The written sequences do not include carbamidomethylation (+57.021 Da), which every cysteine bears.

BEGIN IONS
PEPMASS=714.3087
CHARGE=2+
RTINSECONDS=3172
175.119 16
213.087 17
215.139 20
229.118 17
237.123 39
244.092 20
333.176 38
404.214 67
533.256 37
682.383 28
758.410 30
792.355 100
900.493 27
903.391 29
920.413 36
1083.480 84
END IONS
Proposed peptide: GGETYQCVEAGEK
ID confidence: firm, 99%
Elemental formula: C58H90N16O24S
Theoretical neutral mass: 1426.6035 Da
Precursor mass error: -0.4 ppm
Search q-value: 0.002
Neutral mass: 1426.603 Da
Termini: one end was not made by the enzyme
Order taken from the database: G1-E3, C7-V8, G11-K13
Marked peaks: y3 at 333.176; y4 at 404.214; y5 at 533.256; y7 at 792.355; y8 at 920.413; y9 at 1083.480; b3 at 244.092; y8-NH3 at 903.391; int. VE at 229.118

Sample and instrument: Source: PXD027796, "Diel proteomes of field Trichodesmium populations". The sample: organism: Trichodesmium; material: colonies of mixed morphology; setting: open ocean surface, subtropical Atlantic; extract: SDS protein extract, tryptic digest. Digestion was done with trypsin. Instrument of acquisition: Q Exactive HF.